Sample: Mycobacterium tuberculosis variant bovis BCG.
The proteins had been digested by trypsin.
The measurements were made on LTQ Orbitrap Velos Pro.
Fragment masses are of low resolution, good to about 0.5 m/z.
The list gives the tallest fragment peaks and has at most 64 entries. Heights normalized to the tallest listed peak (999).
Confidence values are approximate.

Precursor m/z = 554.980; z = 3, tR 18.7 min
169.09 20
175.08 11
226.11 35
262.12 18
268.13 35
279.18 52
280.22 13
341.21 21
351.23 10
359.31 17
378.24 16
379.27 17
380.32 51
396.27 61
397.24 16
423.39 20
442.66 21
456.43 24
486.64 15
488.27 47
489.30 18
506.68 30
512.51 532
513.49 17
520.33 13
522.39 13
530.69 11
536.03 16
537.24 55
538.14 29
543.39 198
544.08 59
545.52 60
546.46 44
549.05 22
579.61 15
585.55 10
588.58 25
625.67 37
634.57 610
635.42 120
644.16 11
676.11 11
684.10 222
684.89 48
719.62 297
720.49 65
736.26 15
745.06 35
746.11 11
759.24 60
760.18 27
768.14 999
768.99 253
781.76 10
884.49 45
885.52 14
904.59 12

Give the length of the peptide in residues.
The peptide has 15 residues.

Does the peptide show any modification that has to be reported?
No, none.

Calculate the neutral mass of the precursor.
From (m/z − 1.00728) × 3 we get 1661.918 Da.

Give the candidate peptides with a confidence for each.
{"KPAVPAKPDRDEALR": "very strong, 99%"}

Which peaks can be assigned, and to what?
y4 = 488.27, y6^2 = 380.32, y11^2 = 634.57, y12^2 = 684.10, y13^2 = 719.62, y14^2 = 768.14, y14^3 = 512.51, b2 = 226.11, b4 = 396.27, b11^2 = 588.58, b14^2 = 745.06, y3-H2O = 341.21, b3-H2O = 279.18, b4 M+1 = 397.24, y4 M+1 = 489.30

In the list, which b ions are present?
b2, b4, b11 and b14.